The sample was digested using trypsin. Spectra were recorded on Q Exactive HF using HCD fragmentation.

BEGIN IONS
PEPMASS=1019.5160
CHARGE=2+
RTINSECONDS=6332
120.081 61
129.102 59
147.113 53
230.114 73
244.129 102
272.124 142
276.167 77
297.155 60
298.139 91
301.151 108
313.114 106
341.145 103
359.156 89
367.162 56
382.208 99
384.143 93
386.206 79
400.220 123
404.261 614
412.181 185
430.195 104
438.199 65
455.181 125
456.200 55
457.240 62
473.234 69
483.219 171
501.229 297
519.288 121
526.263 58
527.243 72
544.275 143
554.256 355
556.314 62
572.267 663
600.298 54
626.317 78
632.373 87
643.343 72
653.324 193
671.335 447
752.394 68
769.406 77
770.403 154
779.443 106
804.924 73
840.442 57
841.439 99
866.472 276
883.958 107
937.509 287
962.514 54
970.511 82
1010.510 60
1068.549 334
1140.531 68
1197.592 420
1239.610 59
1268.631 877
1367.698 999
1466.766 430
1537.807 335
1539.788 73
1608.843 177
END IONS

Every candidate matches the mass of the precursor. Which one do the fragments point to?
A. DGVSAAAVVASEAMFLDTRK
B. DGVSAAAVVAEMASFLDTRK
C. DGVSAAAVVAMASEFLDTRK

Pick B, DGVSAAAVVAEMASFLDTRK. Matches among the b and y ions: 23 for A, 26 for B and 23 for C.

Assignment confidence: very high
Explained peaks:
* 120.081 = Imm-F
* 129.102 = y1-H2O
* 147.113 = y1
* 230.114 = internal SAA
* 244.129 = a3
* 272.124 = b3
* 301.151 = internal SAAA
* 341.145 = b4-H2O
* 359.156 = b4
* 404.261 = y3
* 412.181 = b5-H2O
* 430.195 = b5
* 473.234 = a6
* 483.219 = b6-H2O
* 501.229 = b6
* 519.288 = y4
* 544.275 = a7
* 554.256 = b7-H2O
* 572.267 = b7
* 632.373 = y5
* 643.343 = a8
* 653.324 = b8-H2O
* 671.335 = b8
* 752.394 = b9-H2O
* 769.406 = y14^2+
* 770.403 = b9
* 779.443 = y6
* 804.924 = y15^2+
* 840.442 = y16^2+
* 841.439 = b10
* 866.472 = y7
* 883.958 = y17^2+
* 937.509 = y8
* 1010.510 = precursor-H2O^2+
* 1068.549 = y9
* 1197.592 = y10
* 1268.631 = y11
* 1367.698 = y12
* 1466.766 = y13
* 1537.807 = y14
* 1608.843 = y15